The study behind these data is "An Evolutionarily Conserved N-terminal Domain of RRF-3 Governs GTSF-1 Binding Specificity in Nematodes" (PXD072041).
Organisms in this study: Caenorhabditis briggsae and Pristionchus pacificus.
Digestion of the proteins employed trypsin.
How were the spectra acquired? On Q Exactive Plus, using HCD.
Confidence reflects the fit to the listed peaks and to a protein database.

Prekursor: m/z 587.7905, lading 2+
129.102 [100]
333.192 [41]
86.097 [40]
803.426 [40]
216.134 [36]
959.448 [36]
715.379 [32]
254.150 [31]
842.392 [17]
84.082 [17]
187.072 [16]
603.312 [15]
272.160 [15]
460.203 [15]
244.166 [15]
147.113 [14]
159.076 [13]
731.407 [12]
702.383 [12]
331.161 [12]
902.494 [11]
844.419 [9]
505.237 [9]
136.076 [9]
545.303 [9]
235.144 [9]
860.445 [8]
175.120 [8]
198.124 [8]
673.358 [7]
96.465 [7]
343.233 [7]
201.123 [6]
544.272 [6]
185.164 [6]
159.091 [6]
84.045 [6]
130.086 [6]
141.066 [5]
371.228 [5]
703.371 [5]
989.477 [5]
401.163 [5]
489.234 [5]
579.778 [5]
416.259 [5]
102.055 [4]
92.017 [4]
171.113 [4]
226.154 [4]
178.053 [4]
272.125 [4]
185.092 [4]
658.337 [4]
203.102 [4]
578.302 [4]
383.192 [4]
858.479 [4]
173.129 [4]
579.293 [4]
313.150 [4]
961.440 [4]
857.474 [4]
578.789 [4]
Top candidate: SKDEPIGDWK
Confidence: confident
Other possibilities: -
Modifications: none
Precursor error: -0.1 ppm
Share of listed intensity explained: 55%
Backbone bonds with an ion: 7 of 9
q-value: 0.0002
Protein: Ifa-1 (WBGene00093410, A0A2A6D1W1)
Protein positions: 1468-1477
Measured neutral mass: 1173.566 Da
Order not fixed by the main ion series: P5-I6, G7-D8
Identified fragments:
y1-H2O 129.102
y2 333.192
Imm-L/I 86.097
b2 216.134
y8 959.448
y6 715.379
b8 842.392
Imm-K-NH3 84.082
b4 460.203
y1 147.113
b3 331.161
y7 844.419
y4 505.237
b2-H2O 198.124
y9²⁺ 544.272
Imm-W 159.091
Imm-E-H2O 84.045
y1-NH3 130.086
Imm-E 102.055
int(PIGD) 383.192
precursor-H2O²⁺ iso1 579.293
b3-H2O 313.150
precursor-H2O²⁺ 578.789